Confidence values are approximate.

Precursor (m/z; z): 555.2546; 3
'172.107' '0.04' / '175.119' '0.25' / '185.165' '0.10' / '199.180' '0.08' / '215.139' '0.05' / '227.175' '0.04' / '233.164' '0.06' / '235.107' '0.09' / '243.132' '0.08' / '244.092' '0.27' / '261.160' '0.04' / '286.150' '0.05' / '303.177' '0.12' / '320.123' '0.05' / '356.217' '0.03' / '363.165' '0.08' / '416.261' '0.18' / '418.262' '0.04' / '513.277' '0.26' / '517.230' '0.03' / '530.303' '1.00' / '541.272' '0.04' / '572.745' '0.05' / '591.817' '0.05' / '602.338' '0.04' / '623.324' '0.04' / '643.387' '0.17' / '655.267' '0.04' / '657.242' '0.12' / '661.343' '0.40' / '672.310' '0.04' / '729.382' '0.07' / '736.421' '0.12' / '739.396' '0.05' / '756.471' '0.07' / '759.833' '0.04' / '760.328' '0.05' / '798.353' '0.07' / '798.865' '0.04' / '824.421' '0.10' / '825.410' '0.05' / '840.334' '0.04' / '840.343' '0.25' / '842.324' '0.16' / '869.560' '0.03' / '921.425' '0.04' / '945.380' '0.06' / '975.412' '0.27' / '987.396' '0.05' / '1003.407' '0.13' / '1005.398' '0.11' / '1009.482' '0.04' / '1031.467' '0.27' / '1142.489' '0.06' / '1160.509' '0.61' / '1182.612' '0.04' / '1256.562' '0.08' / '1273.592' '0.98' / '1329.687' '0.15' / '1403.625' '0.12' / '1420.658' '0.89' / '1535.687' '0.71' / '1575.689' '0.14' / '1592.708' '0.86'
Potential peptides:
* AGDFLEANYMNLQR plus a sodium ion in place of a proton (+21.982 Da), site not determined, probability 90%
Protein's organism: Homo sapiens | Neutral mass: 1662.742 Da
Peak identities:
ion	m/z
y1+	175.119
internal-FL-CO	233.164
b3+	244.092
internal-FL	261.160
y2-NH3+	286.150
y2+	303.177
internal-GDF	320.123
y3+	416.261
y4-NH3+	513.277
y4+	530.303
b6+	655.267
y5+	661.343
y12-NH3++	759.833
y12-NH3++ 13C	760.328
b8+	840.343
y7-NH3+	921.425
a9+	975.412
b9+	1003.407
y8+	1009.482
y9-H2O+	1142.489
y9+	1160.509
y10-NH3+	1256.562
y10+	1273.592
y11-NH3+	1403.625
y11+	1420.658
y12+	1535.687
y13-NH3+	1575.689
y13+	1592.708

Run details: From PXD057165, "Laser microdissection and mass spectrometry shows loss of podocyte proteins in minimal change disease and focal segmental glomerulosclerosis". organism=Homo sapiens. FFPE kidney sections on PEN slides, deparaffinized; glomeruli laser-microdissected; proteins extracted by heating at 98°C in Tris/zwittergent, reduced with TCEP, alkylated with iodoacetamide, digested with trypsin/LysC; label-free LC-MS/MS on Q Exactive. The sample: material: kidney glomeruli (laser-microdissected, FFPE biopsy); clinical group: membranous nephropathy. The protease used was trypsin. MS instrument: Q Exactive.